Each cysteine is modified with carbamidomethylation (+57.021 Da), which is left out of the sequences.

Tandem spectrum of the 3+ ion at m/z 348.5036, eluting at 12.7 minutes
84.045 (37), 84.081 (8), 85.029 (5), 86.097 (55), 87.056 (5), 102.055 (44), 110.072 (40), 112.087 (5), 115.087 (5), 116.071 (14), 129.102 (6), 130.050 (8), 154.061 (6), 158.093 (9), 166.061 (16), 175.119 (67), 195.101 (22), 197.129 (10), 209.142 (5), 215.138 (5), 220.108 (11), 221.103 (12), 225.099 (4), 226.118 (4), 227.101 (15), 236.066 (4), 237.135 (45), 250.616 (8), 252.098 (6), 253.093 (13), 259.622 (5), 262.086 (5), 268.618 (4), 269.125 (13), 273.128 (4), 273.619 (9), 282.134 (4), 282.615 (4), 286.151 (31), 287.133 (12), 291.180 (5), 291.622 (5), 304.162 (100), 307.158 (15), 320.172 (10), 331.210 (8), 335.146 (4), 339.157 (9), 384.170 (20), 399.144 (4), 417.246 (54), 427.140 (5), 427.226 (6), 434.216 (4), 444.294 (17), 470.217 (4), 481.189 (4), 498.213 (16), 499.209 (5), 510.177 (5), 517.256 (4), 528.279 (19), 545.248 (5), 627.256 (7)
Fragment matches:
ion	m/z
y1	175.12
y2	304.16
y3	417.25
b2	237.14
b3	384.17
b4	498.21
b5	627.26
y1-NH3	158.09
y2-H2O	286.15
y2-NH3	287.13
y4-H2O	528.28
b3-CH4SO	320.17
b4-CH4SO	434.22
b4-NH3	481.19
a2	209.14
a4	470.22
M(ox)N internal	262.09
HM(ox)N internal	399.14
immonium E-H2O	84.05
immonium L/I	86.10
immonium N	87.06
immonium E	102.06
immonium H	110.07
immonium R-NH3	112.09
Top candidate: VHM(ox)NELER
Est. probability: 0.99
Competing matches: none
Modifications: oxidation on M3; Formula: C42H70N14O15S; Monoisotopic mass: 1042.4866 Da; Precursor mass error: +2.3 ppm; Intensity explained: 66%; Backbone bonds with an ion: 6 of 7; Stretches of unproven order: V1-H2

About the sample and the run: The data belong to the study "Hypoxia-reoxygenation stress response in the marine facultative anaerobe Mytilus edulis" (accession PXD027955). The sample analysed here came from Mytilus edulis. Sample details: material: digestive gland mitochondria; extract: phosphoprotein enrichment; treatment: hypoxia-reoxygenation (10 min anoxia, 15 min reoxygenation). The proteins had been digested by trypsin. Acquisition instrument: Q Exactive.